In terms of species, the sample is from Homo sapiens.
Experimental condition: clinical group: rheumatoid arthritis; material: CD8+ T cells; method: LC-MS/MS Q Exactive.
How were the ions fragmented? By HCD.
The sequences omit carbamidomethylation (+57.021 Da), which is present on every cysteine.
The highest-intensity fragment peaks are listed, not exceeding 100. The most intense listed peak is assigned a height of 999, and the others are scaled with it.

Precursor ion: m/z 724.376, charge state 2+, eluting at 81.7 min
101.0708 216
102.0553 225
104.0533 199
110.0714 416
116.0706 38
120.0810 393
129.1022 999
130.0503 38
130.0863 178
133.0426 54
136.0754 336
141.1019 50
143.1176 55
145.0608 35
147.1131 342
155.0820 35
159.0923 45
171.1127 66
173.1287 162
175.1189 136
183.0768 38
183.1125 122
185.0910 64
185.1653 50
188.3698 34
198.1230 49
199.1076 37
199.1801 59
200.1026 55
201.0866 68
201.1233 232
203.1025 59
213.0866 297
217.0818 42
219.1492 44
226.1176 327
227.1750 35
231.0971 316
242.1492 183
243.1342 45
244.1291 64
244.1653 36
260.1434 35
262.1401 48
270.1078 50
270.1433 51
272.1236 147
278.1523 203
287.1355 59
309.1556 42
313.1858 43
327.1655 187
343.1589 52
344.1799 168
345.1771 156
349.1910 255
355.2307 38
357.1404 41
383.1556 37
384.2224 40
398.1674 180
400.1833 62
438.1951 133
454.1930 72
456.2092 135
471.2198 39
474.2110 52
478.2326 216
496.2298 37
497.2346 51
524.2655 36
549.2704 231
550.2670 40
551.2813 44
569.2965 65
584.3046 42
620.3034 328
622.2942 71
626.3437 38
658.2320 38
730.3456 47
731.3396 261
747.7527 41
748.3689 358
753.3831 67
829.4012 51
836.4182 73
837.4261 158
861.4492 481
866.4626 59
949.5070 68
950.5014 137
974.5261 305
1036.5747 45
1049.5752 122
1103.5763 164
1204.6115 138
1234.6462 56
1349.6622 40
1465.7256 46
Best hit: GSVTELIQAAEAMK
Posterior probability: 99%
Next best: none close
Mods: none | Chemical formula: C61H106N16O22S | Calculated mass: 1446.7388 Da | Protein: Talin-1 (TLN1, Q9Y490) | Location: 2278-2291 | Taxon: Homo sapiens | Precursor neutral mass: 1446.737 Da | Order taken from the database: G1-S2
Peak assignments: 101.07 -> Imm-Q; 102.06 -> Imm-E; 104.05 -> Imm-M; 129.10 -> y1-H2O; 130.09 -> y1-NH3; 145.06 -> b2; 147.11 -> y1; 226.12 -> b3-H2O; 244.13 -> b3; 260.14 -> y2-H2O; 272.12 -> int(AAE); 278.15 -> y2; 313.19 -> int(IQA); 327.17 -> b4-H2O; 343.16 -> int(AAEA); 344.18 -> int(TEL); 345.18 -> b4; 349.19 -> y3; 384.22 -> int(IQAA); 400.18 -> int(QAAE); 456.21 -> b5-H2O; 478.23 -> y4; 549.27 -> y5; 569.30 -> b6-H2O; 620.30 -> y6; 730.35 -> y7-H2O; 731.34 -> y7-NH3; 748.37 -> y7; 861.45 -> y8; 974.53 -> y9; 1103.58 -> y10; 1204.61 -> y11